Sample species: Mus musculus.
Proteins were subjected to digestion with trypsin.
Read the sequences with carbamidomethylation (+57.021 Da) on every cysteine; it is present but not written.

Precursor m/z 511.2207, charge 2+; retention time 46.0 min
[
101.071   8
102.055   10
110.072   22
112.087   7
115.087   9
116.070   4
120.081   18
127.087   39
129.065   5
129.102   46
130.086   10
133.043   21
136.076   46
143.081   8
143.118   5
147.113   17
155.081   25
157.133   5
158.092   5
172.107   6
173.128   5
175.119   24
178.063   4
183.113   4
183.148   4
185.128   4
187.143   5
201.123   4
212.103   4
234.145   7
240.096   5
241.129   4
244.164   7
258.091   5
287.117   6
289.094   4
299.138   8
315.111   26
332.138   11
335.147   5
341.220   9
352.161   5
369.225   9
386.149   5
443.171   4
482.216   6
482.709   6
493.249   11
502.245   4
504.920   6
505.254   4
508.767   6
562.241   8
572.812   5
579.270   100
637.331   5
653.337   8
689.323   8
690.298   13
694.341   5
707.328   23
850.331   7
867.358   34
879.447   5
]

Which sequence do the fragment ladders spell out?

For the precursor at m/z 511.2207 in charge state 2+, the neutral mass is 1020.427 Da.

y ions read from the C-terminal end; the starting point is water plus a proton (19.018):
y1 175.119: +156.101 = R
y2 335.147: +160.028 = C(+57.02)
y3 482.216: +147.069 = F
y4 579.270: +97.054 = P
y5 707.328: +128.058 = Q
y6 867.358: +160.030 = C(+57.02)
MH+ - last y ion: 154.08 = a mass that would fit G + P

b ions, from the N-terminus, starting at a proton (1.007):
b2 155.081: +154.074 = a mass that would fit G + P
b3 315.111: +160.030 = C(+57.02)
b4 443.171: +128.060 = Q

Sequence with mass gaps: [154.074 Da]CQPFCR.

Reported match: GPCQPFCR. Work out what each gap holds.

154.074: GP, 154.074 by calculation
The peptide's calculated mass is 1020.427 Da.

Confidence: near certain, 99%
Marked peaks: 101.071 imm(Q); 112.087 imm(R-NH3); 120.081 imm(F); 127.087 a2; 133.043 imm(C(cam)); 155.081 b2; 158.092 y1-NH3; 175.119 y1; 258.091 internal PC; 287.117 a3; 289.094 internal CQ; 315.111 b3; 335.147 y2; 386.149 internal PCQ; 443.171 b4; 482.216 y3; 482.709 y7^2; 562.241 y4-NH3; 579.270 y4; 690.298 y5-NH3; 707.328 y5; 850.331 y6-NH3; 867.358 y6